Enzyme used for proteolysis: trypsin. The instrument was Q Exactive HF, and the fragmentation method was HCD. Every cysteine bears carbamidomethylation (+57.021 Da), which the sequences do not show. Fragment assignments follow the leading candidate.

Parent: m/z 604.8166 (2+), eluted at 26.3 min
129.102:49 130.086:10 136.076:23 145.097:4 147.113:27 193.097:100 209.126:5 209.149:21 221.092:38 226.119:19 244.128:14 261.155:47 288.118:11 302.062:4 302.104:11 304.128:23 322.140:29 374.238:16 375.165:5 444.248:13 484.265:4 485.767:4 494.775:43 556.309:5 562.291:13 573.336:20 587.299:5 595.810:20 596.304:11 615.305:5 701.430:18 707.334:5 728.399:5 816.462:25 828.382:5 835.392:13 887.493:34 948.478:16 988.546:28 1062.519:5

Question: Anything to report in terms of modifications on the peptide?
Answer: The answer is no.

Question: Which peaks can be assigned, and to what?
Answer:
147.113	y1 +K
261.155	y2 +N
374.238	y3 +I
573.336	y5 +AQ
701.430	y6 +K
816.462	y7 +D
887.493	y8 +A
444.248	y8(2+)
988.546	y9 +T
494.775	y9(2+)
221.092	b2 +GY
322.140	b3 +T
707.334	b7
835.392	b8 +Q
948.478	b9 +I
1062.519	b10 +N
129.102	y1-H2O
130.086	y1-NH3
244.128	y2-NH3
556.309	y5-NH3
485.767	y9-H2O(2+)
304.128	b3-H2O
375.165	b4-H2O
193.097	a2
595.810	parent-H2O(2+)
596.304	parent-NH3(2+)
288.118	int TAD
136.076	Imm-Y

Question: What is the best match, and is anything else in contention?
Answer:
  GYTADKAQINK, probability 99%